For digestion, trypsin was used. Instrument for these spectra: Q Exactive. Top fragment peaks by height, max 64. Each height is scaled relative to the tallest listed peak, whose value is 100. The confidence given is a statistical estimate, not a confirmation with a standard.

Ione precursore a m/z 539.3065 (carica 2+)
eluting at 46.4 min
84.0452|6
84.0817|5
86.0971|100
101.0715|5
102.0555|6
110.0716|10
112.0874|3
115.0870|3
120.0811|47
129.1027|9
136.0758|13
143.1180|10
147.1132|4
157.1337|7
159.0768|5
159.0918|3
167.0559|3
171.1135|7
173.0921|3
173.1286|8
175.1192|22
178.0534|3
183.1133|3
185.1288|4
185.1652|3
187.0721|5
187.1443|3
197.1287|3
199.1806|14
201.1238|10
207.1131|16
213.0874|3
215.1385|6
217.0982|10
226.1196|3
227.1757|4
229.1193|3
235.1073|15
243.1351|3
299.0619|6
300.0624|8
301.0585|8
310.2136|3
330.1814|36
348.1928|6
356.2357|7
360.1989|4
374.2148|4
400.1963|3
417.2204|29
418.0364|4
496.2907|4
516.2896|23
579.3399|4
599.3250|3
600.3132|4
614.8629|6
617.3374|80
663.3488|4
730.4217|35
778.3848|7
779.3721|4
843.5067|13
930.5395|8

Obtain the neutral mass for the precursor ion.
1076.598 Da, which is the difference m/z − 1.00728 multiplied by 2.

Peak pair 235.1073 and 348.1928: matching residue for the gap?
The observed gap, 113.0855, agrees with the residue mass of leucine or isoleucine (L/I), 113.0841.

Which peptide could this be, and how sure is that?
1) FSLITVGGQR | near certain

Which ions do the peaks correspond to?
86.10 -> immonium L/I, 617.34 -> y6, 120.08 -> immonium F, 330.18 -> b3-H2O, 730.42 -> y7, 417.22 -> y4, 516.29 -> y5, 175.12 -> y1, 207.11 -> a2, 235.11 -> b2, 199.18 -> LI-CO internal, 843.51 -> y8, 201.12 -> SL internal, 217.10 -> b2-H2O, 930.54 -> y9, 173.13 -> SL-CO internal, 348.19 -> b3, 215.14 -> IT internal, 84.05 -> immonium Q-NH3, 101.07 -> immonium Q, 227.18 -> LI internal, 360.20 -> y3, 600.31 -> y6-NH3, 112.09 -> immonium R-NH3, 187.14 -> IT-CO internal, 197.13 -> IT-H2O internal, 400.20 -> y4-NH3, 599.33 -> y6-H2O, 183.11 -> SL-H2O internal

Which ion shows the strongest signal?
The peak at m/z 86.0971 belongs to immonium L/I, i.e. the immonium ion of leucine or isoleucine.